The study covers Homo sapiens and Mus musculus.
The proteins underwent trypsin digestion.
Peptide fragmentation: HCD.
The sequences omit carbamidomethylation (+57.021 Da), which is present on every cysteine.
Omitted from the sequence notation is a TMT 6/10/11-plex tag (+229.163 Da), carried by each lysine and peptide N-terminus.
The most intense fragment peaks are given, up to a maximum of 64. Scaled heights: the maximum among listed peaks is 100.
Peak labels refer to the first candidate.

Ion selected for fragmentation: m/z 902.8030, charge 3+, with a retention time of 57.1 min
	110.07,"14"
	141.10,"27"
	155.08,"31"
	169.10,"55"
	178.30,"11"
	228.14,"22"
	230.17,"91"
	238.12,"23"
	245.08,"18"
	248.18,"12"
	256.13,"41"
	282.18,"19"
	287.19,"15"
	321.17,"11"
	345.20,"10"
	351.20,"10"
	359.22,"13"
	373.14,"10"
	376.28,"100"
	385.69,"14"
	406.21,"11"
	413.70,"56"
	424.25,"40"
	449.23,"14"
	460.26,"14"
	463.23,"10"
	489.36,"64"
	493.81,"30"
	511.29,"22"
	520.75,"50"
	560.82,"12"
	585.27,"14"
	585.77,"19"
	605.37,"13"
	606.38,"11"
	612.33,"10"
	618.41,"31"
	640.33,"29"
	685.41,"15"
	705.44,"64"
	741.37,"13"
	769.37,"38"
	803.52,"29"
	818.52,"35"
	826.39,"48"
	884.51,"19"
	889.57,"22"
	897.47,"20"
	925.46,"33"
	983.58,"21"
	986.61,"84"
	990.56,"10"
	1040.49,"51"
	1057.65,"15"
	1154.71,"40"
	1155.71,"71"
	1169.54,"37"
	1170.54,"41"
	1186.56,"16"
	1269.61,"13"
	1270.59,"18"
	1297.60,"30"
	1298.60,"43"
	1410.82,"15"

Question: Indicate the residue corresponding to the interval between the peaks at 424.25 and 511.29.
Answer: With a residue mass of 87.03, serine (S) matches the gap of 87.04.

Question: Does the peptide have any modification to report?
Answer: The answer is no.

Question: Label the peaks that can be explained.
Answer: y1 +K = 376.28, y2 +L = 489.36, y3 +E = 618.41, y4 +S = 705.44, y5 +L = 818.52, y6 +A = 889.57, y7 +P = 986.61, y7²⁺ = 493.81, y8 +A = 1057.65, y9 +P = 1154.71, b1 +G = 287.19, b2 +H = 424.25, b3 +S = 511.29, b4 +E = 640.33, b5 +E = 769.37, b6 +G = 826.39, b6²⁺ = 413.70, b7 +V = 925.46, b7²⁺ = 463.23, b8 +D = 1040.49, b8²⁺ = 520.75, b9 +E = 1169.54, b9²⁺ = 585.27, b10 +Q = 1297.60, a4 = 612.33, a7 = 897.47, int. PA-CO = 141.10, int. PG = 155.08, int. PA = 169.10, int. PGT-H2O = 238.12, int. DE = 245.08, int. PGT = 256.13, int. PAL = 282.18, int. DEQ = 373.14, immonium H = 110.07, intact tag = 230.17, b9²⁺ isotope = 585.77, b9 isotope = 1170.54, b10 isotope = 1298.60

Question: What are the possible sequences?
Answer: GHSEEGVDEQPGTPAPALSELK
Certainty: high

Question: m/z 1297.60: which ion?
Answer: m/z 1297.60 corresponds to b10, i.e. the first 10 residues (GHSEEGVDEQ), charge 1+.